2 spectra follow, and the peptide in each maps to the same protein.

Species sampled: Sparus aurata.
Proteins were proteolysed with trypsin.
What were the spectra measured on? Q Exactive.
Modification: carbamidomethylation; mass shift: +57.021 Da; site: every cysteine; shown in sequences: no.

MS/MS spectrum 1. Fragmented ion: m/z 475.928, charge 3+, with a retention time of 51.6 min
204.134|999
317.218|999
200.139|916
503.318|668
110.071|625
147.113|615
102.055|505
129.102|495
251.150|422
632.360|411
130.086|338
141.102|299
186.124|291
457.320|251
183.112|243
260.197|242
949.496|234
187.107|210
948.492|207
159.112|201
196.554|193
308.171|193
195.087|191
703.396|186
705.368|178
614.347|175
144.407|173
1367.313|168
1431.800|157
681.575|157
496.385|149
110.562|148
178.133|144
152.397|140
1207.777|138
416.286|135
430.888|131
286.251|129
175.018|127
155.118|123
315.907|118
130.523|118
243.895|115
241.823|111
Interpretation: NILHGSTAESVLGK - 0.99
Fragment annotation: imm. E = 102.055; imm. H = 110.071; y(1)-H2O+ = 129.102; y(1)-NH3+ = 130.086; y(1)+ = 147.113; y(3)++ = 159.112; y(2)-H2O+ = 186.124; y(2)-NH3+ = 187.107; HG internal = 195.087; a(2)+ = 200.139; y(2)+ = 204.134; LH internal = 251.150; y(6)-NH3++ = 308.171; y(3)+ = 317.218; y(4)+ = 416.286; y(5)+ = 503.318; y(6)-H2O+ = 614.347; y(6)+ = 632.360; y(7)+ = 703.396; b(7)-H2O+ = 705.368; y(10)+ = 948.492; y(10)+ iso1 = 949.496

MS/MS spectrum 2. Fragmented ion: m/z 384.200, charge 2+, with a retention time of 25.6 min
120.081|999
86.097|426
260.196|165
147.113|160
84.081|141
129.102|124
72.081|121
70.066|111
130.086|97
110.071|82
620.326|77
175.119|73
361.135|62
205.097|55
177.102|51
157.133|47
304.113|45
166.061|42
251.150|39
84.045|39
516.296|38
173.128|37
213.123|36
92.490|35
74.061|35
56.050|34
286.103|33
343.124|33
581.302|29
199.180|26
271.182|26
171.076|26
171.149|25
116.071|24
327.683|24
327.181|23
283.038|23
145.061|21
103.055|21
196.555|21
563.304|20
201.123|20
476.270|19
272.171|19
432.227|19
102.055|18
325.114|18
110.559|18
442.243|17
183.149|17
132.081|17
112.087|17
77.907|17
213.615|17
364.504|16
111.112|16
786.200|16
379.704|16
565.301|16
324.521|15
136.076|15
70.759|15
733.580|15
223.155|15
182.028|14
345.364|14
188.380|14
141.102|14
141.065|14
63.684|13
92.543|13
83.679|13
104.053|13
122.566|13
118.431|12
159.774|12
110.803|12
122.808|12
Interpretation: FGSTDIK - 0.95
Fragment annotation: imm. T = 74.061; imm. K-NH3 = 84.081; imm. L/I = 86.097; imm. F = 120.081; y(1)-H2O+ = 129.102; y(1)-NH3+ = 130.086; GS internal = 145.061; y(1)+ = 147.113; a(2)+ = 177.102; b(2)+ = 205.097; y(2)+ = 260.196; STD-H2O internal = 286.103; STD internal = 304.113; GSTD internal = 361.135; y(4)+ = 476.270; y(5)+ = 563.304; y(6)+ = 620.326

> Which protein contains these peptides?
Microsomal triglyceride transfer protein (MTTP, A0A671WSL7).

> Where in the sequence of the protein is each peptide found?
NILHGSTAESVLGK (138-151), FGSTDIK (456-462).

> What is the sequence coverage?
covered=21; length=923 residues; coverage=2%